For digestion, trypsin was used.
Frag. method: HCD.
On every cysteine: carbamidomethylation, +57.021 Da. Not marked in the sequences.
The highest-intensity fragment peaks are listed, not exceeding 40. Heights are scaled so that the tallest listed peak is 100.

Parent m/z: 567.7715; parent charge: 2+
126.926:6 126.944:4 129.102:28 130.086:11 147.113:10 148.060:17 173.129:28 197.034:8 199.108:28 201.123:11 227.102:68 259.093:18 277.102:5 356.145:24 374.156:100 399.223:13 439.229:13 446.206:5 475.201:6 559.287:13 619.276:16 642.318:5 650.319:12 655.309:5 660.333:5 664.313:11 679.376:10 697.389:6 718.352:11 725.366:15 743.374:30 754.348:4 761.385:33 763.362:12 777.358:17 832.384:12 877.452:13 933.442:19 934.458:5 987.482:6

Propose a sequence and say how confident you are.
M(+15.99)SKPVTTPEE (prob. 90%) / MSKP(+15.99)VTTPEE (prob. 5%)
The fragments leave the site open.

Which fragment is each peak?
148.06 is y(1), 173.13 is int VT-CO, 199.11 is int TP, 201.12 is int VT, 227.10 is int PE, 259.09 is y(2)-H2O, 277.10 is y(2), 356.15 is y(3)-H2O, 374.16 is y(3), 399.22 is int PVTT, 475.20 is y(4), 559.29 is b(5), 642.32 is b(6)-H2O, 660.33 is b(6), 697.39 is b(7)-CH4SO, 743.37 is b(7)-H2O, 761.39 is b(7), 987.48 is b(9)